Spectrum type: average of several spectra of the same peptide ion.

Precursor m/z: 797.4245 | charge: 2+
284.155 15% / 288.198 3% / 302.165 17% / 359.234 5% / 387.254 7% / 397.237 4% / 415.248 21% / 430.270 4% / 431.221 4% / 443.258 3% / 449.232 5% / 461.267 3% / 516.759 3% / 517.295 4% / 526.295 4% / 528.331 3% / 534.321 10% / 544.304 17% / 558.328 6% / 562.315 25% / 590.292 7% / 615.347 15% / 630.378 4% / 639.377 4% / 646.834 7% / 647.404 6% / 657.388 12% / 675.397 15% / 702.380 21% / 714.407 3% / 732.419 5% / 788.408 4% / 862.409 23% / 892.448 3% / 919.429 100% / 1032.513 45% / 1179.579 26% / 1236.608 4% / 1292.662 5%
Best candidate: TSLLFLGC[Carbamidomethyl]SGGAAALR, confident
Modifications: carbamidomethylation on C8; Chemical formula: C69H116N20O21S; Backbone bonds with an ion: 11 of 15; Order not shown by the fragments: T1-L3, G11-A12, L15-R16
Peak labels:
284.155 15% = b3-18 / 288.198 3% = y2 / 302.165 17% = b3 / 359.234 5% = y3 / 387.254 7% = a4 / 397.237 4% = b4-18 / 415.248 21% = b4 / 430.270 4% = y4 / 431.221 4% = ? / 443.258 3% = ? / 449.232 5% = ? / 461.267 3% = internal-SLLF / 516.759 3% = y11^2 / 517.295 4% = ? / 526.295 4% = ? / 528.331 3% = ? / 534.321 10% = a5 / 544.304 17% = b5-18 / 558.328 6% = y6 / 562.315 25% = b5 / 590.292 7% = y12^2 / 615.347 15% = y7 / 630.378 4% = ? / 639.377 4% = ? / 646.834 7% = y13^2 / 647.404 6% = a6 / 657.388 12% = b6-18 / 675.397 15% = b6 / 702.380 21% = y8 / 714.407 3% = b7-18 / 732.419 5% = b7 / 788.408 4% = parent-18^2 / 862.409 23% = y9 / 892.448 3% = b8 / 919.429 100% = y10 / 1032.513 45% = y11 / 1179.579 26% = y12 / 1236.608 4% = ? / 1292.662 5% = y13

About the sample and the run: Material from Zea mays was analysed. The peptide ions were fragmented by CID.